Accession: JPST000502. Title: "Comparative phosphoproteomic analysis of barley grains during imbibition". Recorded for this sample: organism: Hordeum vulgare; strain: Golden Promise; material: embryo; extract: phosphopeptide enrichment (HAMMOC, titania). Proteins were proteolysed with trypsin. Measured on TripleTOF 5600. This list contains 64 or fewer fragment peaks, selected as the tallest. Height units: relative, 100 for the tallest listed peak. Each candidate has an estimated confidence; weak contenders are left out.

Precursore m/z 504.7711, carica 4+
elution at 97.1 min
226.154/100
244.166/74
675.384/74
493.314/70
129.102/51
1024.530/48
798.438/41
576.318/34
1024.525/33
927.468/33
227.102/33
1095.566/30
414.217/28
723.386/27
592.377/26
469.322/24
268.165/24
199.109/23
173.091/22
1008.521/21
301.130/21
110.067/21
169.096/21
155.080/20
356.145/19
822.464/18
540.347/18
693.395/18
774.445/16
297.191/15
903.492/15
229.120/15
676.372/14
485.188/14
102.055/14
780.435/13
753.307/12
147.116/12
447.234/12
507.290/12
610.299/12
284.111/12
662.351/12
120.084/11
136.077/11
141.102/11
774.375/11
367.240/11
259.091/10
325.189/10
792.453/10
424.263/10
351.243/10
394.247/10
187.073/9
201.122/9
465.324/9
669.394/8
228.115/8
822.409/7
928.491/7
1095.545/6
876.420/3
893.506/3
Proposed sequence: EAPKPAVVEAPEEEAPKPK
Confidence: 99%
Next best: -
Modified residues: none | Explained intensity: 61% | Backbone bonds with an ion: 10 of 18 | Observed mass: 2015.055 Da
Fragment annotation: a1 = 102.055 | y1-18 = 129.102 | a2 = 173.091 | y2-18 = 226.154 | y2 = 244.166 | PAV internal = 268.165 | APK internal = 297.191 | PEE internal = 356.145 | APKP internal = 394.247 | y4 = 469.322 | PEEE internal = 485.188 | PKPAV internal = 493.314 | y5 = 540.347 | b6-18 = 576.318 | y12^2+ = 662.351 | y6 = 669.394 | b7-18 = 675.384 | b7-17 = 676.372 | b7 = 693.395 | b15^2+ = 774.375 | b8-18 = 774.445 | y7-18 = 780.435 | b8 = 792.453 | y7 = 798.438 | b9-18 = 903.492 | y8 = 927.468 | y9 = 1024.530 | y10 = 1095.566